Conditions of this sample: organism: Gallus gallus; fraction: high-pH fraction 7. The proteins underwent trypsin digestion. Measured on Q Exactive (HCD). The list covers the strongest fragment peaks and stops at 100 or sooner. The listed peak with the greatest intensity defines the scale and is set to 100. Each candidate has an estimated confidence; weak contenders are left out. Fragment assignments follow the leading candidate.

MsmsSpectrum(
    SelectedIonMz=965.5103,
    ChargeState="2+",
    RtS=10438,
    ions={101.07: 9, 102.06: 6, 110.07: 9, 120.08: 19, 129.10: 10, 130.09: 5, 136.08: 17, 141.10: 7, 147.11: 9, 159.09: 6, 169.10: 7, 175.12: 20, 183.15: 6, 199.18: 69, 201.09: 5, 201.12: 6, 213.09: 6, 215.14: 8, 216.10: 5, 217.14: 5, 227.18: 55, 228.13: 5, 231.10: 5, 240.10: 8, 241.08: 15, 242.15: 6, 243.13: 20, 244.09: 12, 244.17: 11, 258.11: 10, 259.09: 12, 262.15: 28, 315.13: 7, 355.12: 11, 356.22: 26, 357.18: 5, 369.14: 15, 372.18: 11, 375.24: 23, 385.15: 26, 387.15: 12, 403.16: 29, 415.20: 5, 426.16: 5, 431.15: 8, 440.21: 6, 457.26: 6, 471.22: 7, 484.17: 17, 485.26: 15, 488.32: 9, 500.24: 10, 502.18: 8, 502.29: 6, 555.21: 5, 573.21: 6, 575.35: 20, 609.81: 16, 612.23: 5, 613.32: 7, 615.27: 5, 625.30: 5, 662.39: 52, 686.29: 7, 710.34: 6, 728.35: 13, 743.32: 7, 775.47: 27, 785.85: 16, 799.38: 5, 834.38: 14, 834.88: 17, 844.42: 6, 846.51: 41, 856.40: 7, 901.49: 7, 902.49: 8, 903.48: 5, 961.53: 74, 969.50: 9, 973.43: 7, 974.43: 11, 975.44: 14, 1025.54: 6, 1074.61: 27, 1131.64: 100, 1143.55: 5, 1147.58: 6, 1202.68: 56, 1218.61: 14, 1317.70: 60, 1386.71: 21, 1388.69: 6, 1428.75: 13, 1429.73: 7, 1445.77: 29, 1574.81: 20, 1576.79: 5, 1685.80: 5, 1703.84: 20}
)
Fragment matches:
175.12,y1
262.15,y2
375.24,y3
488.32,y4
575.35,y5
662.39,y6
775.47,y7
846.51,y8
961.53,y9
1074.61,y10
1131.64,y11
1202.68,y12
1317.70,y13
1445.77,y14
1574.81,y15
1703.84,y16
227.18,b2
356.22,b3
485.26,b4
613.32,b5
728.35,b6
799.38,b7
856.40,b8
969.50,b9
1428.75,y14-NH3
710.34,b6-H2O
199.18,a2
201.12,int LS
215.14,int IE-CO
216.10,int QD-CO
231.10,int EE-CO
240.10,int EQ-H2O
241.08,int EE-H2O
242.15,int AGL
243.13,int IE
244.09,int QD
258.11,int EQ
259.09,int EE
315.13,int QDA
357.18,int DAGL
372.18,int IEE
387.15,int EEQ
500.24,int IEEQ
502.18,int EEQD
101.07,Q immonium
102.06,E immonium
Possible peptides:
  IIEEQDAGLDALSSIISR	0.99
Calculated mass: 1929.0055 Da; Mass error: +0.3 ppm; Matched intensity: 67%; Bond coverage: 16 of 17; Observed mass: 1929.006 Da